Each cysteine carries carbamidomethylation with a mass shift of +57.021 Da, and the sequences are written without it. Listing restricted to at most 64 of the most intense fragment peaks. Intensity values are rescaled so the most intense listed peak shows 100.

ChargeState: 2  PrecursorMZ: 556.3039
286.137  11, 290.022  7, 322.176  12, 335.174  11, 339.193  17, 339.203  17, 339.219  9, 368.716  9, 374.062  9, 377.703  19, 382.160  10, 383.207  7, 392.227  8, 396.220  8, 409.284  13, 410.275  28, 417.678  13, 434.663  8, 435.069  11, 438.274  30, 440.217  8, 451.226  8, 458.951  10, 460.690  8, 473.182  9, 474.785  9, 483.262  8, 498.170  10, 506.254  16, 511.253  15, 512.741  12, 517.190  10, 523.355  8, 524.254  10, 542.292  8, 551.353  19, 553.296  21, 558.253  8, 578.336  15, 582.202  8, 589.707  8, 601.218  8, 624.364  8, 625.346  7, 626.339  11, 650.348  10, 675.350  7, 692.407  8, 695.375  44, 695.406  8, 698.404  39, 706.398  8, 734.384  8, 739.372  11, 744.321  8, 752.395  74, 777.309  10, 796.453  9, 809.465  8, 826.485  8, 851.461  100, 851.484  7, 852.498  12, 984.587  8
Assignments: b3+ 286.137 | int IQP 339.203 | int PLAGV 438.274 | b5+ 511.253 | int PLAGVI 551.353 | b7+ 695.375 | y7+ 698.404 | b8-H2O+ 734.384 | b8+ 752.395 | b9+ 851.461
Hits:
- DGIQPLAGVIE [98%]
PTMs: none | Molecular formula: C49H82N12O17 | Precursor error: +1.0 ppm | Share of listed intensity explained: 39% | Bonds covered: 6 of 10 | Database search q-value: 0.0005 | Source protein: Uncharacterized protein (CCNA_00111, A0A0H3C3T1) | Protein positions: 119-129 | Observed mass: 1110.593 Da | Cleavage: one end was not made by the enzyme | Residues the ladder does not order: D1-I3, L6-A7, I10-E11

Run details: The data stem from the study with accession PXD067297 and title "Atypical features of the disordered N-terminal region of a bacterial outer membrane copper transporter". Taxon: Caulobacter vibrioides NA1000. Sample conditions: strain: NA1000; medium: PYE. Protein digestion was performed with trypsin. The peptides were measured on timsTOF Pro.